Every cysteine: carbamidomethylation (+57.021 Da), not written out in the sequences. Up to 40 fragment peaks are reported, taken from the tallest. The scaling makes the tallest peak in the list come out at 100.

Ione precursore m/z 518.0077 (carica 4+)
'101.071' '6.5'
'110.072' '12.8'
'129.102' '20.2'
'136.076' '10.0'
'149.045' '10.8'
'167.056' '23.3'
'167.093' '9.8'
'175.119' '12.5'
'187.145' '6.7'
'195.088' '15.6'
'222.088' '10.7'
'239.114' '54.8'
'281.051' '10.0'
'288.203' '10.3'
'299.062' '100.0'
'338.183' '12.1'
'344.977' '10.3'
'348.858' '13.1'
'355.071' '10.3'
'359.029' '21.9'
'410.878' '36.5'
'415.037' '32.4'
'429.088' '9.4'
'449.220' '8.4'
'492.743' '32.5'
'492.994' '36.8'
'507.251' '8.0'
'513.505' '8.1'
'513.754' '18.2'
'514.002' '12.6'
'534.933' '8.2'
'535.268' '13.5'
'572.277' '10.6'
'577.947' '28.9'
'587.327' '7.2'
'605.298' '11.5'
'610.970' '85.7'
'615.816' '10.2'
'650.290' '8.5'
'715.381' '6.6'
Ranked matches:
1. THVEKEDGEARERDEIR (0.99)
PTMs: none; Precursor error: +4.0 ppm; Cleavages seen: 9 of 16; Source protein: SNW domain-containing protein 1 (SNW1, Q13573); Species: Homo sapiens; Observed mass: 2068.002 Da; Stretches of unproven order: K5-E6, G8-E9, A10-E15
Peaks accounted for: 110.072 [H immonium] | 175.119 [y_1] | 239.114 [b_2] | 288.203 [y_2] | 338.183 [b_3] | 348.858 [y_8³⁺] | 410.878 [y_10³⁺] | 449.220 [y_11³⁺] | 492.743 [y_16⁴⁺] | 492.994 [y_16⁴⁺ M+1] | 513.505 [prec-H2O⁴⁺] | 513.754 [prec-NH3⁴⁺] | 514.002 [prec-NH3⁴⁺ M+1] | 534.933 [y_13³⁺] | 535.268 [y_13³⁺ M+1] | 577.947 [y_14³⁺] | 610.970 [y_15³⁺] | 615.816 [y_10²⁺]

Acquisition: The sample derives from Homo sapiens. Experimental condition: strain: HEK293T; medium: DMEM with 10% fetal calf serum and 2 mM glutamine; method: Q Exactive, HCD, label-free. Proteolytic enzyme: trypsin. Fragmentation | HCD.